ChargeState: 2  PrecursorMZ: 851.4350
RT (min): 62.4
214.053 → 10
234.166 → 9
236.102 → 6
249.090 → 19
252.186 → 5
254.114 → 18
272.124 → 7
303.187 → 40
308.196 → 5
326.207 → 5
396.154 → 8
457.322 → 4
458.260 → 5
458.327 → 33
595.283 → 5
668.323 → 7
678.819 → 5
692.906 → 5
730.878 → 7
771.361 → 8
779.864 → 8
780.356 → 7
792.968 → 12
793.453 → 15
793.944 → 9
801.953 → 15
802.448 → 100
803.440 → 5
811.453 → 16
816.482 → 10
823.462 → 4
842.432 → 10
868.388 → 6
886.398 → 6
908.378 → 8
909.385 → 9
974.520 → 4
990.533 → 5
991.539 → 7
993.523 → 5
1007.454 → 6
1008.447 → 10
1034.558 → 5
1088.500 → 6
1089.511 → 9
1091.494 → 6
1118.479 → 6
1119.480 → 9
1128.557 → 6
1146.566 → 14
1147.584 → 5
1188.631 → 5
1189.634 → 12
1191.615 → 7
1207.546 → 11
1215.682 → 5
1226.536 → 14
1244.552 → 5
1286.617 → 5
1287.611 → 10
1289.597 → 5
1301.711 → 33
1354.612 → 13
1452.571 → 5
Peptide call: R[Label:13C(6)]AS[Phospho]PGLSMPSSSPPIK[Label:2H(4)] 65%
Precursor neutral mass: 1700.855 Da
Assigned peaks: {"234.166": "b2", "254.114": "int. PSS-H2O", "272.124": "int. PSS", "303.187": "b3-H3PO4", "308.196": "int. PPI", "458.327": "y4", "668.323": "b6", "802.448": "precursor-H3PO4 2+", "816.482": "y8", "842.432": "precursor-H2O 2+", "868.388": "b8-H2O", "886.398": "b8", "1034.558": "y10", "1146.566": "b12-H3PO4", "1226.536": "b12-H2O", "1244.552": "b12", "1301.711": "y13"}

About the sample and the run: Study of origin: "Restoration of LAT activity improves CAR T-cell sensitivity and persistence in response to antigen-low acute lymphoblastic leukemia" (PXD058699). The origin of the sample is Homo sapiens. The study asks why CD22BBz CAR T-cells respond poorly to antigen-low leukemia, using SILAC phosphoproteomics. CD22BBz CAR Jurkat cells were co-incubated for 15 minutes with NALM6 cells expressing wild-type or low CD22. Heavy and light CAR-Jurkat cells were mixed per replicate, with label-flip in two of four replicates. Conditions of this sample: strain: Jurkat (CD22BBz CAR clone) co-incubated with NALM6; material: cells; time: 15 min co-incubation; extract: phosphopeptides (TiO2 and Fe-NTA enrichment); fraction: high pH fraction 5. enzyme=trypsin. Note that the data were acquired on Q Exactive HF-X with HCD fragmentation.